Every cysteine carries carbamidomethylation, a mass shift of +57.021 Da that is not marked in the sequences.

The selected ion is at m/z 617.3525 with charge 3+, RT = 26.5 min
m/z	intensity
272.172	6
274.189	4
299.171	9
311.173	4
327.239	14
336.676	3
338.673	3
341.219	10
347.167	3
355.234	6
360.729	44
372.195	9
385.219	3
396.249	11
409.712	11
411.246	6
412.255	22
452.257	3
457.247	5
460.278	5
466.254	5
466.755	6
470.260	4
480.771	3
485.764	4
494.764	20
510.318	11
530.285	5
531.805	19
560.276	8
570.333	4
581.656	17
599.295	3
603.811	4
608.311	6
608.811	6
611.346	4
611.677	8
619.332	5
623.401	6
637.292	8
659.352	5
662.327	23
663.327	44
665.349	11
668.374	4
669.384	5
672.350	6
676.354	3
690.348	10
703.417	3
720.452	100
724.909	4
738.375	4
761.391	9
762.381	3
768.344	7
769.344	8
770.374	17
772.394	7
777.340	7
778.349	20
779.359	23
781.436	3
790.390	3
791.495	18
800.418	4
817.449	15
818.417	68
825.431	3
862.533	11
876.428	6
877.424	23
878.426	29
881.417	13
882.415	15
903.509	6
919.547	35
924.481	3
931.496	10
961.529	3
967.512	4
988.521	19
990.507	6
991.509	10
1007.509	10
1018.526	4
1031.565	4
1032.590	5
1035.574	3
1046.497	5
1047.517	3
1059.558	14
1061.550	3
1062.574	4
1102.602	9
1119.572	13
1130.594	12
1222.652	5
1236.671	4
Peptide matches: {"RLDFGTAGIGAAPIVHVR": "99%"}
Calculated monoisotopic mass: 1849.0323 Da; Explained intensity: 47%; Cleavages seen: 11 of 17; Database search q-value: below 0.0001; Organism: Myxococcus xanthus; Neutral mass: 1849.036 Da; Order not fixed by the main ion series: R1-D3, F4-A7, V17-R18
Annotation:
274.19: y(2)
411.25: y(3)
510.32: y(4)
623.40: y(5)
720.45: y(6)
360.73: y(6)(2+)
791.50: y(7)
396.25: y(7)(2+)
862.53: y(8)
919.55: y(9)
460.28: y(9)(2+)
385.22: b(3)
761.39: b(7)
818.42: b(8)
409.71: b(8)(2+)
931.50: b(9)
466.25: b(9)(2+)
988.52: b(10)
494.76: b(10)(2+)
1059.56: b(11)
530.29: b(11)(2+)
1130.59: b(12)
724.91: y(15)-NH3(2+)
672.35: b(6)-H2O
336.68: b(6)-H2O(2+)
372.20: b(7)-H2O(2+)
457.25: b(9)-H2O(2+)
485.76: b(10)-H2O(2+)
903.51: a(9)
1031.57: a(11)
1102.60: a(12)
611.35: p-H2O(3+)
611.68: p-NH3(3+)
299.17: AGIG internal
466.76: b(9)(2+) iso1

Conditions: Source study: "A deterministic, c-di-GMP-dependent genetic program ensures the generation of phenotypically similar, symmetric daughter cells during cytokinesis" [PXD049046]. The sample is from Myxococcus xanthus. The sample: material: cells; treatment: biotin 100 µM and cephalexin 35 µg/ml; time: 4 h; medium: 1% CTT liquid medium; extract: streptavidin enrichment of biotinylated proteins, on-bead tryptic digest. Cleaved with trypsin. Fragmentation: HCD; instrument: Orbitrap Exploris 480.